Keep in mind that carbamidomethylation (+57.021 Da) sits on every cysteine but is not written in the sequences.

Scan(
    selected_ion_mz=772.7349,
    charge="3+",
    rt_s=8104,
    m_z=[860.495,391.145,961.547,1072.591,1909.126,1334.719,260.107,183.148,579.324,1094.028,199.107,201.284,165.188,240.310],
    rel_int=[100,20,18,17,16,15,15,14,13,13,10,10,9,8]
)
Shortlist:
1. VCMVYDLYPTLTPLAVAYAR	highly likely
Modified residues: only the fixed ones; Elemental formula: C107H166N24O29S2; Bond coverage: 5 of 19; Source protein: Bifunctional purine biosynthesis protein ATIC (Atic, Q9CWJ9); Residues the ladder does not order: V1-C2, V4-L11, P13-A15, V16-R20
Annotation: y5 at 579.324, y8 at 860.495, y9 at 961.547, b2 at 260.107, b3 at 391.145, internal PT at 199.107

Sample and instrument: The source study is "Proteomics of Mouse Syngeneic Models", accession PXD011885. Origin (species): Mus musculus. Digestion was done with trypsin. Spectra were recorded on Q Exactive using HCD fragmentation.